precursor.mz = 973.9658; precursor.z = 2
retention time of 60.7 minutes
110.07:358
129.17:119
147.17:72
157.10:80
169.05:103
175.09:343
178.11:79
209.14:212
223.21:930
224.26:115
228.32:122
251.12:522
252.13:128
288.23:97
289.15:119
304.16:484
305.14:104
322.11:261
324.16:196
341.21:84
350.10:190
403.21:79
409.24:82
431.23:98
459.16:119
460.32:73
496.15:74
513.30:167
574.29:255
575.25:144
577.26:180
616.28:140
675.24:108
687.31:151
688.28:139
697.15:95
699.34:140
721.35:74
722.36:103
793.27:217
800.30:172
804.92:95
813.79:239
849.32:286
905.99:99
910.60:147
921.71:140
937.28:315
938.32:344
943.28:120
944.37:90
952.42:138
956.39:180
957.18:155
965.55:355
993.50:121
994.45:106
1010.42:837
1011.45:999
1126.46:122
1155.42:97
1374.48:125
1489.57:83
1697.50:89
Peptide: HIAHDFTDPLTWSHNR, confident
Mods: none; Elemental formula: C87H123N27O25; Calculated monoisotopic mass: 1945.9183 Da; Intensity explained: 47%; Cleavages seen: 11 of 15; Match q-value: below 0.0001
Explained peaks:
157.10 → y1-H2O
175.09 → y1
223.21 → a2
251.12 → b2
289.15 → y2
304.16 → b3-H2O
322.11 → b3
409.24 → y3-NH3
431.23 → a4
459.16 → b4
496.15 → y4-NH3
513.30 → y4
574.29 → b5
687.31 → y11++
699.34 → y5
721.35 → b6
800.30 → y6
813.79 → y13++
849.32 → y14++
937.28 → b8
993.50 → y8-NH3
1010.42 → y8

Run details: Biological source: Salmonella phage SPN3US. Recorded for this sample: material: cells; medium: M9CA medium with glucose. The peptides result from digestion with trypsin. Tandem mass spectra were obtained on Orbitrap Fusion Lumos. Fragment tolerance: 0.5 m/z.